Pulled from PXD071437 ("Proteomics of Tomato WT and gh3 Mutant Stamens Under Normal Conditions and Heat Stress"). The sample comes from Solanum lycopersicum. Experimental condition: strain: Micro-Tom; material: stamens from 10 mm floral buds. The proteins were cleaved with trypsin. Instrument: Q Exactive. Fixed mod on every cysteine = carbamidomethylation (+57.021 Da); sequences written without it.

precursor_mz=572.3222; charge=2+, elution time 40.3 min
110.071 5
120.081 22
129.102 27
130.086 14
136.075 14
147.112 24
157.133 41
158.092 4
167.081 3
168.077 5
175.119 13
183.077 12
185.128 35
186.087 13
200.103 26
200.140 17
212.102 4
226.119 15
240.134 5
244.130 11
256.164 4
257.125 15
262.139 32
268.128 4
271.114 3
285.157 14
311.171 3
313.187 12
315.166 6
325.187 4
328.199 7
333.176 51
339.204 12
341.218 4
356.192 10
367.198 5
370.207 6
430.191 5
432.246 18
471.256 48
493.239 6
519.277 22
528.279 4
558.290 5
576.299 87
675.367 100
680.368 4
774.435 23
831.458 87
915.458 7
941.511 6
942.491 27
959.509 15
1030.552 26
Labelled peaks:
675.37 y7
831.46 y9
576.30 y6
333.18 y3
471.26 y10-H2O(2+)
157.13 a2
185.13 b2
262.14 y2
942.49 y10-NH3
129.10 y1-H2O
1030.55 y11
200.10 internal AQ
147.11 y1
774.44 y8
519.28 y5
432.25 y4
257.13 internal AQG
959.51 y10
285.16 internal QGV
130.09 y1-NH3
186.09 internal QG
313.19 b3
244.13 y2-H2O
356.19 internal AQGV
315.17 y3-H2O
941.51 y10-H2O
370.21 b4
558.29 y6-H2O
256.16 internal GVV
158.09 internal QG-CO
Match: IAQGVVGSVADK (99%)
PTMs: none; Calculated monoisotopic mass: 1142.6295 Da; Precursor mass error: +0.3 ppm; Explained intensity: 82%; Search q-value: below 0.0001; Protein's organism: Solanum lycopersicum; Measured neutral mass: 1142.630 Da